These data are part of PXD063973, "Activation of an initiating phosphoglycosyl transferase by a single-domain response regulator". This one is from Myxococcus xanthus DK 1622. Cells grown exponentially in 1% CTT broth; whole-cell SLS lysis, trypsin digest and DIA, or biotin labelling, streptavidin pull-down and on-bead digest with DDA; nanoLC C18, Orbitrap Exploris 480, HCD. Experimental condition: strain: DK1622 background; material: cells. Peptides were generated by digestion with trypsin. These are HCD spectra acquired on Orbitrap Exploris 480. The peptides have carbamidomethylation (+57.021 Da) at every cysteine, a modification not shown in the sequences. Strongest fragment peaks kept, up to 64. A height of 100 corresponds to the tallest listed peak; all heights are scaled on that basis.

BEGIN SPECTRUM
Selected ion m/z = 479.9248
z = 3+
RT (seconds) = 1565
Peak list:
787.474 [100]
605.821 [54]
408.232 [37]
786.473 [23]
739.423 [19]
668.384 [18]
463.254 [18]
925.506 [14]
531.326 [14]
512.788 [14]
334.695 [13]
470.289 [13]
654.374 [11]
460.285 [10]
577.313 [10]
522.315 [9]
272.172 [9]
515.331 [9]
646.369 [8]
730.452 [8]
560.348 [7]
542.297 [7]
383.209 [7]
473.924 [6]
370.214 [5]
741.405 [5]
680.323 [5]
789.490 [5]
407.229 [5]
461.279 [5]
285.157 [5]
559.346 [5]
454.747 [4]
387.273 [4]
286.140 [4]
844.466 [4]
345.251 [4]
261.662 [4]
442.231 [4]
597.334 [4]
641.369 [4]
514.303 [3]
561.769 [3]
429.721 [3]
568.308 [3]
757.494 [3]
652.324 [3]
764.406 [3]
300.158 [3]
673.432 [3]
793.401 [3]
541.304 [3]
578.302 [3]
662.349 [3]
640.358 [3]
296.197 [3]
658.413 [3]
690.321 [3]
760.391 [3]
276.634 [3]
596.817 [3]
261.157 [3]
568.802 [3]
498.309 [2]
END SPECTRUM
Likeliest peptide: GGLGEVWAHATLAR
Estimated confidence: 99%
Molecular formula: C64H100N20O18
Error: +0.1 ppm
Bonds covered: 9 of 13
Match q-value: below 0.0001
Protein match: Polyketide synthase (MXAN_4292, Q1D4F6)
Location: 1168-1181
Organism: Myxococcus xanthus
Residues the ladder does not order: G1-L3, T11-L12, A13-R14
Annotation:
y4: 460.285
y5: 531.326
y6: 668.384
y6(2+): 334.695
y7: 739.423
y7(2+): 370.214
y8: 925.506
y8(2+): 463.254
y9(2+): 512.788
y10(2+): 577.313
y11(2+): 605.821
b4: 285.157
b12(2+): 596.817
y5-NH3: 514.303
y8-NH3(2+): 454.747
y10-H2O(2+): 568.308
y10-NH3(2+): 568.802
parent-H2O(3+): 473.924
internal GEV: 286.140
internal LGE: 300.158